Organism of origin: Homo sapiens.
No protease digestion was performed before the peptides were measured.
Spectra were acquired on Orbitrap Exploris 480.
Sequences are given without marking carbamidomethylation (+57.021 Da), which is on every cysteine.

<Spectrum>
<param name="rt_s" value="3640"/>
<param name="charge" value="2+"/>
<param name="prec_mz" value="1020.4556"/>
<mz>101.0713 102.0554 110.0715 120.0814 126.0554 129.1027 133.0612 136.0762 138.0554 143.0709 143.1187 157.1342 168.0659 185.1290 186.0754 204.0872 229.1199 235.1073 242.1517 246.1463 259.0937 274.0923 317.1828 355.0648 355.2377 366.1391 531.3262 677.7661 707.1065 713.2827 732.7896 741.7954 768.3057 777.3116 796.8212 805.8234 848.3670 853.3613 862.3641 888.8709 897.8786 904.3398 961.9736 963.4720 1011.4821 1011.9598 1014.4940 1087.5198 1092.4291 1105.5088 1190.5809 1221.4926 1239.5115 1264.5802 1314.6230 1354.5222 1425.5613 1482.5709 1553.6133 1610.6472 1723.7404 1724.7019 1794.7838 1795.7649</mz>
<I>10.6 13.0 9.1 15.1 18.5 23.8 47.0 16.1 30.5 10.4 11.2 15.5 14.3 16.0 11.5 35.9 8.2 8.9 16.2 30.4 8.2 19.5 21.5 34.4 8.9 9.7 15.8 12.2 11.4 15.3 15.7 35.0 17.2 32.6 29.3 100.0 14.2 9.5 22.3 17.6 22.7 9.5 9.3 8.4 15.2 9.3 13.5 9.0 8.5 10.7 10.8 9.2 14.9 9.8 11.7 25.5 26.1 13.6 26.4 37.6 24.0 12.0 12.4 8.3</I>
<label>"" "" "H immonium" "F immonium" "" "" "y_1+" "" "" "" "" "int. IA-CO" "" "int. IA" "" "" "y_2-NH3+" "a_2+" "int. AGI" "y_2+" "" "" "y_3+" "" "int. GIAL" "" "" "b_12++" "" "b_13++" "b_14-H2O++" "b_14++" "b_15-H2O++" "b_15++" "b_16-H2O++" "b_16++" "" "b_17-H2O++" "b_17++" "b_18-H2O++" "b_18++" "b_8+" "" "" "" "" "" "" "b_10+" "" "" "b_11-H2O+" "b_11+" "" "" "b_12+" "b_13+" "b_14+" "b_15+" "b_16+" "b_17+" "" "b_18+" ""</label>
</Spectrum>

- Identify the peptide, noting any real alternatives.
  DFNSDTHSSTFDAGAGIALN
Assignment confidence: 99%

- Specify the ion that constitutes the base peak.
  The ion observed at m/z 805.8234 is b_16++. It represents the first 16 residues (DFNSDTHSSTFDAGAG), charge 2+.